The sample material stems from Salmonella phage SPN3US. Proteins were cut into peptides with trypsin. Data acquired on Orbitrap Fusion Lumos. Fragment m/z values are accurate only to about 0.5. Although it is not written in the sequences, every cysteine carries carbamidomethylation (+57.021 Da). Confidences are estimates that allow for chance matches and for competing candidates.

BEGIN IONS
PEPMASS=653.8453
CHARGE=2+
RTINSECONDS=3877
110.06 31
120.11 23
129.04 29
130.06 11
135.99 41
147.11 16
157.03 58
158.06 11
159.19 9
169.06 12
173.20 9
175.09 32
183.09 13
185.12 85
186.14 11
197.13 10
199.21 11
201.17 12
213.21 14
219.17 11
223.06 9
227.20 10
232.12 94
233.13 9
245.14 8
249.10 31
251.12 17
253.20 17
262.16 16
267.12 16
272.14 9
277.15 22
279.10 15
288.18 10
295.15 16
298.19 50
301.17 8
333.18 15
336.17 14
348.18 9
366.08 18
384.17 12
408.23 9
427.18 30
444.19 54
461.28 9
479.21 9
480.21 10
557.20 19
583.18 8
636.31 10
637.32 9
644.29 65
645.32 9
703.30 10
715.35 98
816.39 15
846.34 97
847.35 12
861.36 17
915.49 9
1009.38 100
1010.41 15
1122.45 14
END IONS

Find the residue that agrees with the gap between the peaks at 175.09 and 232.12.
The gap amounts to 57.03; the matching residue is glycine (G) at residue mass 57.02.

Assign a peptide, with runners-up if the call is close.
ALIYMASLPDGR (prob. 99%)

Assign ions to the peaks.
1009.38 [y9] | 715.35 [y7] | 846.34 [y8] | 232.12 [y2] | 185.12 [b2] | 644.29 [y6] | 157.03 [a2] | 444.19 [y4] | 298.19 [b3] | 135.99 [Imm-Y] | 175.09 [y1] | 427.18 [y4-NH3] | 557.20 [y5] | 1010.41 [y9 M+1] | 1122.45 [y10] | 847.35 [y8 M+1] | 461.28 [b4]

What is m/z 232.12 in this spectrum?
m/z 232.12 is y2: the last 2 residues (GR), charge 1+.

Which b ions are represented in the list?
b2, b3 and b4.